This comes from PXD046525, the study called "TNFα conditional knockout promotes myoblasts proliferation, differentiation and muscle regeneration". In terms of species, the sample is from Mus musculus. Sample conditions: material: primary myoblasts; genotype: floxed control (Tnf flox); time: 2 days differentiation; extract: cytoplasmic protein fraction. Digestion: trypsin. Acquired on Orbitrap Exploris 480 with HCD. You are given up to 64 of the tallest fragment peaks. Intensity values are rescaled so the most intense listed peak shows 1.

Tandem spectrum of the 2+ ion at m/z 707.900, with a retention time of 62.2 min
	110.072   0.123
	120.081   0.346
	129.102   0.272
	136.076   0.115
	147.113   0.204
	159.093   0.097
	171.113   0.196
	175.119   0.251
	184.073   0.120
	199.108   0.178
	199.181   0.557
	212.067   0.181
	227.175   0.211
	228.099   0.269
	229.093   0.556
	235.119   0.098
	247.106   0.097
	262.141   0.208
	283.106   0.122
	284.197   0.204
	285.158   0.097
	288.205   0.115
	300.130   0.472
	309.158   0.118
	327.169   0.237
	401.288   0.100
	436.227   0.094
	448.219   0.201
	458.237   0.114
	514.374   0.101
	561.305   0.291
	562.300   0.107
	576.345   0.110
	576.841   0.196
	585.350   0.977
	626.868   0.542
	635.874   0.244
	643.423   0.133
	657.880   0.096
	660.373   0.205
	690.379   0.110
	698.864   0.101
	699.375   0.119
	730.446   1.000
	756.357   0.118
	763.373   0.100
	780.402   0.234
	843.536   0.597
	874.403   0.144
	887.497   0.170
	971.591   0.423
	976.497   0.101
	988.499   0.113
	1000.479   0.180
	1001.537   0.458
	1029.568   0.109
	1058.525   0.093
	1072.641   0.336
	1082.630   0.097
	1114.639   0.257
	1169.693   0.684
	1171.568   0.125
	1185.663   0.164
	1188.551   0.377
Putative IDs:
  GSTPTQISEIIIR | 99%
Mods: none | Chemical formula: C61H107N17O21 | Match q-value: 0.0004 | Organism: Mus musculus | Residues the ladder does not order: G1-S2, S8-E9
Explained peaks: 730.446: y6; 585.350: y10 2+; 1169.693: y10; 843.536: y7; 199.181: int. II-CO; 626.868: y11-H2O 2+; 971.591: y8; 1072.641: y9; 228.099: b3-H2O; 175.119: y1; 635.874: y11 2+; 327.169: int. PTQ; 227.175: int. II; 576.841: y10-NH3 2+; 171.113: int. TP-CO; 199.108: int. TP; 309.158: int. PTQ-H2O; 288.205: y2; 576.345: y10-H2O 2+; 514.374: y4; 401.288: y3
Looks chimeric with: NNALNQVVLWDK, charge 2, m/z 707.38; its peaks: 147.113: y1; 229.093: b2; 262.141: y2; 300.130: b3; 448.219: y3; 561.305: y4; 660.373: y5; 887.497: y7; 1185.663: y10